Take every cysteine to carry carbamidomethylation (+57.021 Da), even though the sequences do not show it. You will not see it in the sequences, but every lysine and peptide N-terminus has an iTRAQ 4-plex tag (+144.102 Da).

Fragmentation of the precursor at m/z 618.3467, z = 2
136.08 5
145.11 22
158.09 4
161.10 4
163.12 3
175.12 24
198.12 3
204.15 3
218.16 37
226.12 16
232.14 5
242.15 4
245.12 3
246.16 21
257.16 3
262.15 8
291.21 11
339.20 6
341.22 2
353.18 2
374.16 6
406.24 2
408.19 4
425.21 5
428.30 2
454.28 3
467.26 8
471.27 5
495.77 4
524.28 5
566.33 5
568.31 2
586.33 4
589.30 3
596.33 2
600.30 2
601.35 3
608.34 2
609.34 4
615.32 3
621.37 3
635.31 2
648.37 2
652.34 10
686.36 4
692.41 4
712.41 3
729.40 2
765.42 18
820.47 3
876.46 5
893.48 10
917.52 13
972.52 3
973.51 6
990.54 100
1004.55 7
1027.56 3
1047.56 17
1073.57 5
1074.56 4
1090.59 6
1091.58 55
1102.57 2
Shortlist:
#1 SSPQAALYVR: almost certain
PTMs: only the fixed ones | Elemental formula: C52[13C]3H90N15[15N]O16 | Theoretical neutral mass: 1234.6792 Da | Precursor error: -0.3 ppm | Explained intensity: 19% | Bond coverage: 7 of 9 | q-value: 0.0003 | Protein match: Hyaluronidase-5 (Hyal5, Q812F3) | Location: 270-279 | Taxon: Mus musculus | Order not shown by the fragments: L7-V9
Matched peaks:
mz,ion
136.08,Y immonium
145.11,cleaved tag
158.09,y1-NH3
175.12,y1
204.15,a1
232.14,b1
257.16,y2-NH3
609.34,p-H2O^2
615.32,b5
621.37,y5
686.36,b6
692.41,y6
820.47,y7
917.52,y8
1004.55,y9
Looks chimeric with: TPQIQVYSR (2+, m/z 618.35): y2 262.15, y3 425.21, b3 471.27, y4 524.28, y5 652.34, b5 712.41, y6 765.42, y7 893.48, y8 990.54

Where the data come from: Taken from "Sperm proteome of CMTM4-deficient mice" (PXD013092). Sample source (organism): Mus musculus. Recorded for this sample: material: sperm; itraq mix: Cmtm4 knockout and wild type. Proteins were subjected to digestion with trypsin. The data come from Q Exactive.